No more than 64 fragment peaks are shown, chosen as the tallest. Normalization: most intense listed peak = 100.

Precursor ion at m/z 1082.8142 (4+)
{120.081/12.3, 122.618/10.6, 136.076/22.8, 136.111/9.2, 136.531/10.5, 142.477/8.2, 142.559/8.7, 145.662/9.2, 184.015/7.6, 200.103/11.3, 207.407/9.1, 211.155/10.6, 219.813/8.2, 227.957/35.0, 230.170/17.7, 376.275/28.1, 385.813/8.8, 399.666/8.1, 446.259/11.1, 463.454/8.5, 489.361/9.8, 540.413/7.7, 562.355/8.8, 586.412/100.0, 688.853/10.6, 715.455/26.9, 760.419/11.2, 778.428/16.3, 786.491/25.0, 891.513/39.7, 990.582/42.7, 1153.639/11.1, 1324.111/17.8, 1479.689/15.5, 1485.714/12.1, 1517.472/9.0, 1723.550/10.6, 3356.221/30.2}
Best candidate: [TMT6plex]-FGGVSTIVYDC[Carbamidomethyl]GLPANTDYDRDPVFAQILQAEPLK[TMT6plex]
Confidence: strong, 90%
Alternative assignments: none close
Chemical formula: C190[13C]8H305N45[15N]2O59S; Explained intensity: 60%; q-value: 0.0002; Order taken from the database: F1-T6, D10-G12, L13-Q30
What each peak is: 376.275 y1 | 489.361 y2 | 586.412 y3 | 715.455 y4 | 786.491 y5 | 778.428 b6 | 891.513 b7 | 990.582 b8 | 1153.639 b9 | 1485.714 b12 | 562.355 y8-NH3²⁺ | 760.419 b6-H2O | 200.103 int(AQ) | 120.081 immonium F | 136.076 immonium Y | 230.170 tag ion

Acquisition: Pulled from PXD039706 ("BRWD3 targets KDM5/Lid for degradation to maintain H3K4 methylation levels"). The material is from Drosophila melanogaster. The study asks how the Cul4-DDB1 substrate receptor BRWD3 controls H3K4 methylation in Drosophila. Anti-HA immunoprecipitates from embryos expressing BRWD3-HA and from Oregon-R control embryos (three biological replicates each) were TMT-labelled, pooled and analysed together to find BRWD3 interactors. The peptides come from proteins digested with trypsin. Run on Orbitrap Fusion, fragmented with HCD.